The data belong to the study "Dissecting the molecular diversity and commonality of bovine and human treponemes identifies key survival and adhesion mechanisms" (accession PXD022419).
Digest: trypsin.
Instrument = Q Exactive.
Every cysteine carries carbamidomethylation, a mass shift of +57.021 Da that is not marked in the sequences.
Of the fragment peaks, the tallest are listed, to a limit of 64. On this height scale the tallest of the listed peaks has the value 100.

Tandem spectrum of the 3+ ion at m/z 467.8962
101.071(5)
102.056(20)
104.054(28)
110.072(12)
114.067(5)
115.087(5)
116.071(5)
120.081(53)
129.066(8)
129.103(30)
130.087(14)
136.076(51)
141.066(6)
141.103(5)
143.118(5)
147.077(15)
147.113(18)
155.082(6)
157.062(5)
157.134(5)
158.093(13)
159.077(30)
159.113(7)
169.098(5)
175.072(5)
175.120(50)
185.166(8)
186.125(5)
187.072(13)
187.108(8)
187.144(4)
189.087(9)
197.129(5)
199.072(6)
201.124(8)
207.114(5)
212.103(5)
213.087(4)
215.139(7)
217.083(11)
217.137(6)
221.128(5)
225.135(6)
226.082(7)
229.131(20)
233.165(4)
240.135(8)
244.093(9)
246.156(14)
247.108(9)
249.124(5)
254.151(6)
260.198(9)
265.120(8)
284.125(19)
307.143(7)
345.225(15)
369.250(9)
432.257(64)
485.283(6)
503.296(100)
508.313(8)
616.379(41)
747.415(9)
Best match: SSSEYTMLASVAR
Estimated confidence: 99%
Modifications: none
Molecular formula: C58H96N16O22S
Monoisotopic mass: 1400.6606 Da
Backbone bonds with an ion: 8 of 12
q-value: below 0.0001
Precursor neutral mass: 1400.667 Da
Marked peaks: y5 at 503.30, y4 at 432.26, imm. Y at 136.08, y1 at 175.12, y6 at 616.38, int AS at 159.08, imm. M at 104.05, y2-NH3 at 229.13, imm. E at 102.06, y3 at 345.23, a2 at 147.08, y2 at 246.16, y1-NH3 at 158.09, int SE at 217.08, int SE-CO at 189.09, y7 at 747.42, b3-H2O at 244.09, int YT-H2O at 247.11, int YT at 265.12, int SV at 187.11, int SV-CO at 159.11, int AS-H2O at 141.07, y5-H2O at 485.28, int SE-H2O at 199.07, int SV-H2O at 169.10, b2-H2O at 157.06, b2 at 175.07